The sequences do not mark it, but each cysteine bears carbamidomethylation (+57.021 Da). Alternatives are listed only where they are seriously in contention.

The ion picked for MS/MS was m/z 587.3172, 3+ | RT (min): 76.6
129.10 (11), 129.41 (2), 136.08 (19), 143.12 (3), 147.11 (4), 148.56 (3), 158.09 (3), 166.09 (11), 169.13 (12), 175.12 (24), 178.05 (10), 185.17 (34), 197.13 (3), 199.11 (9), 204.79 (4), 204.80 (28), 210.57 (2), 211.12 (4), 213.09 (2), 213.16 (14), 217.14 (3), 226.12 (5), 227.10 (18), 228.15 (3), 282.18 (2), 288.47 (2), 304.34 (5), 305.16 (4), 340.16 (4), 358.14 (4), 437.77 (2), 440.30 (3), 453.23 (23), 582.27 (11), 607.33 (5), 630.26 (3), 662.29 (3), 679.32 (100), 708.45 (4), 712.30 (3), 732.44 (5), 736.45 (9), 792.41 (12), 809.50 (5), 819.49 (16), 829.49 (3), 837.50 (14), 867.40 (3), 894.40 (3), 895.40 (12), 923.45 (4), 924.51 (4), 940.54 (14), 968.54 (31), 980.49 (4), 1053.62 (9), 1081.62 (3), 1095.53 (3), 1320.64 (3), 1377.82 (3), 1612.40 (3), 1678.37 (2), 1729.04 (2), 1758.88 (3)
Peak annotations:
y1-NH3: 158.09
y1: 175.12
a2: 185.17
PE-CO internal: 199.11
b2: 213.16
PQ internal: 226.12
PE internal: 227.10
AR internal: 228.15
y2-NH3: 305.16
y5 2+: 340.16
PEM internal: 358.14
b4: 440.30
y3: 453.23
y4: 582.27
y5-NH3: 662.29
y5: 679.32
a7: 708.45
b7: 736.45
y6: 792.41
a8: 809.50
b8-H2O: 819.49
b8: 837.50
y7: 923.45
a9: 940.54
b9: 968.54
a10: 1053.62
b10: 1081.62
y9: 1095.53
y11: 1320.64
Top hit: VLARPQATMLPEMFR (prob. 0.99)
Modified residues: none | Theoretical neutral mass: 1758.9273 Da | Intensity explained: 67% | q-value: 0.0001 | Precursor neutral mass: 1758.930 Da | Residues the ladder does not order: V1-L2, A3-R4, P5-Q6, M13-F14

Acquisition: Proteolytic enzyme: trypsin. Acquisition was done on Q Exactive.